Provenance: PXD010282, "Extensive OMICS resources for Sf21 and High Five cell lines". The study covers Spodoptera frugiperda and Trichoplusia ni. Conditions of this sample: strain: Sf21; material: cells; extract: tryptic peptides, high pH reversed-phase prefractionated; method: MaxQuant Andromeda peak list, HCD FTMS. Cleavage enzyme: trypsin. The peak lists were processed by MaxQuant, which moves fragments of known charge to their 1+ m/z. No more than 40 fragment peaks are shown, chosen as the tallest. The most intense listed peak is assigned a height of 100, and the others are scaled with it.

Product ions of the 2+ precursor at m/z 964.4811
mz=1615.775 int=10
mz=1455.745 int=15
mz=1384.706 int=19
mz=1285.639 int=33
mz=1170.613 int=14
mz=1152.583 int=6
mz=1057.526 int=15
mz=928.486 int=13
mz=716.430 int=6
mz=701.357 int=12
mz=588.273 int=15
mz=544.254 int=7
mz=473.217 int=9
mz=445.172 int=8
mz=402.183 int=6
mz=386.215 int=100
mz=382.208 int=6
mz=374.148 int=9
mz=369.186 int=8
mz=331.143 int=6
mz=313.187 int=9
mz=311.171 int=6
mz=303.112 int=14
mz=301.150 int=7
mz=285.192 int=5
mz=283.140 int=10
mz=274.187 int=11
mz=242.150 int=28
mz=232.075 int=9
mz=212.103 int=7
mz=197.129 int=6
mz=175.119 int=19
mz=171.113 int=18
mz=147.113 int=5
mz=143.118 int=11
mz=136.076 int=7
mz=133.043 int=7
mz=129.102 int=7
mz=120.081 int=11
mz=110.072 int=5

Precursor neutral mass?
1926.948 Da, where the mass equals 2 times (m/z − 1.00728).

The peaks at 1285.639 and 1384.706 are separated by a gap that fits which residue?
The gap equals 99.067 and corresponds to valine (V), which has a residue mass of 99.068.

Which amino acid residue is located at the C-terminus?
Arginine, symbol R.

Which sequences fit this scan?
AVAAC[Carbamidomethyl]AVDLENLISDPNR
Conf.: 0.99

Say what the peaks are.
175.119 (y1) | 386.215 (y3) | 588.273 (y5) | 701.357 (y6) | 928.486 (y8) | 1057.526 (y9) | 1170.613 (y10) | 1285.639 (y11) | 1384.706 (y12) | 1455.745 (y13) | 1615.775 (y14) | 171.113 (b2) | 242.150 (b3) | 313.187 (b4) | 473.217 (b5) | 544.254 (b6) | 369.186 (y3-NH3) | 143.118 (a2) | 285.192 (a4) | 212.103 (internal PN) | 232.075 (internal AC[Carbamidomethyl]) | 303.112 (internal AAC[Carbamidomethyl]) | 331.143 (internal C[Carbamidomethyl]AV) | 374.148 (internal AAC[Carbamidomethyl]A) | 402.183 (internal VAAC[Carbamidomethyl]) | 133.043 (C(cam) immonium)

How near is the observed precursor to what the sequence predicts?
Theory gives m/z 964.4807; the error is then +0.4 ppm.

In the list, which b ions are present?
b2, b3, b4, b5 and b6.

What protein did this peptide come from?
Coatomer subunit gamma (LOC118280356, A0A2H1WIN6, Spodoptera frugiperda), residues 320 to 337; number of other genes with the same peptide: 3.

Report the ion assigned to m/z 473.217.
The annotation at m/z 473.217 is b5, which stands for the first 5 residues (AVAAC), charge 1+.